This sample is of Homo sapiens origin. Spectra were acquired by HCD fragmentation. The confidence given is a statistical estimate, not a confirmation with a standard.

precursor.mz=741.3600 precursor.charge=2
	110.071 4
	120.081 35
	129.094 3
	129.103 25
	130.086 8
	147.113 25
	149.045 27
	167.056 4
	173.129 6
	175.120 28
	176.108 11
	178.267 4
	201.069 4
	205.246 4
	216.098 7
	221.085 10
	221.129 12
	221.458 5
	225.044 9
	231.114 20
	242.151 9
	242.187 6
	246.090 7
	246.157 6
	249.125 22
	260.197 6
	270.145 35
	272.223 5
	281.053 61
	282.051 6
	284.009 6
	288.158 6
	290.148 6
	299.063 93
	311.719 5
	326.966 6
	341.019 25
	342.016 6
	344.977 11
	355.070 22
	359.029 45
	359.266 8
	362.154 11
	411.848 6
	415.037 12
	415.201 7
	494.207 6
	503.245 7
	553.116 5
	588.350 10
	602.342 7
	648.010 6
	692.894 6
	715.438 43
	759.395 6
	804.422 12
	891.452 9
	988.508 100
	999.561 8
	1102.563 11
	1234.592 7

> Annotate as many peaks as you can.
175.12 → y1+
290.15 → y2+
588.35 → y5+
804.42 → y7+
891.45 → y8+
988.51 → y9+
1102.56 → y10+
249.13 → b2+
494.21 → b4+
231.11 → b2-H2O+
362.15 → b3-H2O+
221.13 → a2+
120.08 → F immonium

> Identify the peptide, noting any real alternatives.
FTMNPSSEGLKDR
Posterior probability: 99%